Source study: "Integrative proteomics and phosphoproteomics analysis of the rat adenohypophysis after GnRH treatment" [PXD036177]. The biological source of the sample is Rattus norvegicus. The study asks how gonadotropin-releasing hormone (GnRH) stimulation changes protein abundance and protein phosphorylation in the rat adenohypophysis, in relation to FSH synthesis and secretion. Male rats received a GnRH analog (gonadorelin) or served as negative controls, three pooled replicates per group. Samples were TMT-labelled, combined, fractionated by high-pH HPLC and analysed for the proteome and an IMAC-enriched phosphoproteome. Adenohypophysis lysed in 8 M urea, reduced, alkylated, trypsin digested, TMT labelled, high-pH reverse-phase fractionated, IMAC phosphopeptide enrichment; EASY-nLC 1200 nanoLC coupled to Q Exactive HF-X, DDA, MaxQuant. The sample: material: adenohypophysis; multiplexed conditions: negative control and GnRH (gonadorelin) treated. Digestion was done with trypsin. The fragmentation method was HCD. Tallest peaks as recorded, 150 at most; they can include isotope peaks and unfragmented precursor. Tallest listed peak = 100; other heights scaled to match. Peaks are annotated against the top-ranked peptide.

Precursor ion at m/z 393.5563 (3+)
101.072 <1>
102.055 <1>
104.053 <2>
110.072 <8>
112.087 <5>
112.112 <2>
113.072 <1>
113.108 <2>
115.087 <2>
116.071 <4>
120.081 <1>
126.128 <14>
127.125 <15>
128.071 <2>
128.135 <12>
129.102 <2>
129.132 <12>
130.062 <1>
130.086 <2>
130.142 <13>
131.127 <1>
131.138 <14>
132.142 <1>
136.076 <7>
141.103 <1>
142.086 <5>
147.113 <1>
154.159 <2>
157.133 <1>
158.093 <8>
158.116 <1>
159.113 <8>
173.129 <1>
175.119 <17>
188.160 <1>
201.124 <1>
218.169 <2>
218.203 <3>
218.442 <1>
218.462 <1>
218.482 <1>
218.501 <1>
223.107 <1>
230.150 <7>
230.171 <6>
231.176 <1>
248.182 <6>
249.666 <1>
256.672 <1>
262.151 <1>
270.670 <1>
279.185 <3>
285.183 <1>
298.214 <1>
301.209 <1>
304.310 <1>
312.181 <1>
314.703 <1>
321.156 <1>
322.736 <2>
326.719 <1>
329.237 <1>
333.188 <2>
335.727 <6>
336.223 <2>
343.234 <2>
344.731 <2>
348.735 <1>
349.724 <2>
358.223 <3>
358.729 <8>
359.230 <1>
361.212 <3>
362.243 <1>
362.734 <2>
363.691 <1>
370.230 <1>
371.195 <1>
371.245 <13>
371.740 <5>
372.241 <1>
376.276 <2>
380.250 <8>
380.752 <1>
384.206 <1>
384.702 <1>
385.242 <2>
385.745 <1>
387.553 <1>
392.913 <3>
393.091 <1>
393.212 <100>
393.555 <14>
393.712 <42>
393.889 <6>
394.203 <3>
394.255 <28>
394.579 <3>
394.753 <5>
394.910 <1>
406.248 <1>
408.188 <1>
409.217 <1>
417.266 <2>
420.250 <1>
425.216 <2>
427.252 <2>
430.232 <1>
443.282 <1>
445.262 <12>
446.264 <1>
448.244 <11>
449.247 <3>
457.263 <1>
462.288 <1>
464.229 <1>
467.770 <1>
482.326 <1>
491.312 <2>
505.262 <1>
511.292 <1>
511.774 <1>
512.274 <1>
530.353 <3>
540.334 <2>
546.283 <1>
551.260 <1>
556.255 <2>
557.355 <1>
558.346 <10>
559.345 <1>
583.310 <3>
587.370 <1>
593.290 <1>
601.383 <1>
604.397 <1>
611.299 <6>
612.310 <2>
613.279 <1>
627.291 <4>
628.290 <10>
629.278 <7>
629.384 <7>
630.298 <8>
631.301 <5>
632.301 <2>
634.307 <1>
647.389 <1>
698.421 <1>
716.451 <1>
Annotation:
y1 175.119
y2 262.151
y3 333.188
y4 464.229
y5 551.260
b3^2 314.703
y1-17 158.093
b2-17 482.326
precursor-18^3 387.553
precursor^3 393.555
imm. E 102.055
imm. M 104.053
imm. R-17 112.087
whole tag 230.171
reporter 126.128
reporter 127.125
reporter 128.135
reporter 129.132
reporter 130.142
reporter 131.138
reporter M+1 132.142
whole tag M+1 231.176
precursor^3 M+1 393.889
Suggested sequence: (tmt)-RLESMASR (confidence 0.90)
Molecular formula: C45[13C]4H88N15[15N]O15S; Calculated monoisotopic mass: 1177.6440 Da; Precursor mass error: +2.6 ppm; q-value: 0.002; Order taken from the database: R1-E3